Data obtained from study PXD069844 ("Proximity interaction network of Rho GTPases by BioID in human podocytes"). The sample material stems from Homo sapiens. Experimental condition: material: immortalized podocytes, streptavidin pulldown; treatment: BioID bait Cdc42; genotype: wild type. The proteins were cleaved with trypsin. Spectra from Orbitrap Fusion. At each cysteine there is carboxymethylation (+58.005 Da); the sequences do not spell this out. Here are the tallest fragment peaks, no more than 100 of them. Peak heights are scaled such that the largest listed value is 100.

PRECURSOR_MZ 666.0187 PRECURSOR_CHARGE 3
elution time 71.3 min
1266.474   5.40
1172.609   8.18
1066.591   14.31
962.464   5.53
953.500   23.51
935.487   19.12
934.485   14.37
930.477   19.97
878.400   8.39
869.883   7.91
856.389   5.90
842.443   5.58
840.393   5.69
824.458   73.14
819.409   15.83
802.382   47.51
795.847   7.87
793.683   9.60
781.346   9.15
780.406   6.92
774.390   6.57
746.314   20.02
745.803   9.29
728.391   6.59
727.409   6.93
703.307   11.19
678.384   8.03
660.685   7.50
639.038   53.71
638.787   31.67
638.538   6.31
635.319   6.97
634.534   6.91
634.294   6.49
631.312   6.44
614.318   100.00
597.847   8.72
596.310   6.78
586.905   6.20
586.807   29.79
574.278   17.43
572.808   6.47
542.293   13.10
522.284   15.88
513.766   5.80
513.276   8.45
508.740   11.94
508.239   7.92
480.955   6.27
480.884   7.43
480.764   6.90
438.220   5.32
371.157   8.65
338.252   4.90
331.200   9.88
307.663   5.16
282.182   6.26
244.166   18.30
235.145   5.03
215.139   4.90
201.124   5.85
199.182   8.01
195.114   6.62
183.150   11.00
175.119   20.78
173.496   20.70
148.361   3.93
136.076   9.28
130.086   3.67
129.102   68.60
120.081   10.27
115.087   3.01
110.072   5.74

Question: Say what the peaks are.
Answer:
- y2, 244.166
- y3, 331.200
- y6, 614.318
- y6++, 307.663
- y7, 727.409
- y8, 824.458
- y9, 953.500
- y10, 1066.591
- y11++, 597.847
- y17++, 934.485
- b5, 542.293
- b6, 703.307
- b7, 802.382
- b8, 930.477
- b9++, 522.284
- b10, 1172.609
- b10++, 586.807
- y1-H2O, 129.102
- y1-NH3, 130.086
- y6-H2O, 596.310
- y9-H2O, 935.487
- b9-H2O++, 513.276
- b9-NH3++, 513.766
- a7, 774.390
- PGES internal, 371.157

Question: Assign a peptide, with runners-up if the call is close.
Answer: KGQEVCVKIEPIPGESPK
Chance of being right: 0.99